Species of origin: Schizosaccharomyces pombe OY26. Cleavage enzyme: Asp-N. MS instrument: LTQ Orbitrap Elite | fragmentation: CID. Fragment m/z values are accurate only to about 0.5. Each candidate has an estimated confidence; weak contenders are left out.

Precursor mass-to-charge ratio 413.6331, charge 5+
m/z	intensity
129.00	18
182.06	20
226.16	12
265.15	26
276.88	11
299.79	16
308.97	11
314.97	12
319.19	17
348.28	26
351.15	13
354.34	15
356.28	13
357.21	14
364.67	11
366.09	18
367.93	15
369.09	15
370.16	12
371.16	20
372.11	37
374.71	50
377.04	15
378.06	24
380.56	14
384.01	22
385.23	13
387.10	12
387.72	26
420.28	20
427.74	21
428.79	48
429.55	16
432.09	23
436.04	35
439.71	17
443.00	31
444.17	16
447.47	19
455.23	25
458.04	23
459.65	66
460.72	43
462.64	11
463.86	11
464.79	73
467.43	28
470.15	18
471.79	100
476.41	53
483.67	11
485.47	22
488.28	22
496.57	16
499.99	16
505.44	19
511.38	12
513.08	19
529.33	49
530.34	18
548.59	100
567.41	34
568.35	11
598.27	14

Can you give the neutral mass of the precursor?
2063.129 Da [(m/z − 1.00728) × 5].

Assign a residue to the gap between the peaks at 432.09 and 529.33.
Taking the difference yields 97.24, in agreement with proline (P), residue mass 97.05.

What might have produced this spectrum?
DDKNRNLLPKNVKPIHY - almost certain

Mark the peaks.
182.06 y1, 319.19 y2, 372.11 b6²⁺, 428.79 b7²⁺, 432.09 y3, 455.23 b4-H2O, 485.47 b8²⁺, 499.99 y8²⁺, 529.33 y4, 530.34 y4 M+1, 548.59 y9²⁺

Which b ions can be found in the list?
b6, b7 and b8.